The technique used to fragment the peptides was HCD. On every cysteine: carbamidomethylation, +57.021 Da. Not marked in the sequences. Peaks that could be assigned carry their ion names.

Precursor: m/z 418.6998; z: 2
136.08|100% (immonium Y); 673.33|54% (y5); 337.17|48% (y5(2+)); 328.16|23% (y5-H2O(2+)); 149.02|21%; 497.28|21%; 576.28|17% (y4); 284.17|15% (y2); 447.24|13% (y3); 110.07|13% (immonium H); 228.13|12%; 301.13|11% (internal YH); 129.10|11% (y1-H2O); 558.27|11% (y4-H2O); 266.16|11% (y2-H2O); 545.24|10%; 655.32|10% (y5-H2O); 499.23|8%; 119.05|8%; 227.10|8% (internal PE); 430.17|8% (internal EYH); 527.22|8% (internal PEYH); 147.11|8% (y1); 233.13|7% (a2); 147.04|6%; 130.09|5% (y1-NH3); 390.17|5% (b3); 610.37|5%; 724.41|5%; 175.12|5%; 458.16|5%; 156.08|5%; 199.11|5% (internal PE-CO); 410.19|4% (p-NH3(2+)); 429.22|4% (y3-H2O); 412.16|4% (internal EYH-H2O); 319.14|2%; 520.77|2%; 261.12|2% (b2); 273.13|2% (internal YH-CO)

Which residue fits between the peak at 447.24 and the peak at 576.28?
It works out to 129.04, which fits glutamate (E) (residue mass 129.04).

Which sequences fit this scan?
1. YPEYHK (very high)

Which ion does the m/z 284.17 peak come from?
Identity of m/z 284.17: y2 - the last 2 residues (HK), charge 1+.

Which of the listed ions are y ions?
y1, y2, y3, y4 and y5.

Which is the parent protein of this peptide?
Oxidative stress-induced growth inhibitor 1 (OSGIN1, Q9UJX0), residues 334 to 339 (other genes whose proteins hold it: 1).

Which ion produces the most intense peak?
It is immonium Y at m/z 136.08: the immonium ion of tyrosine.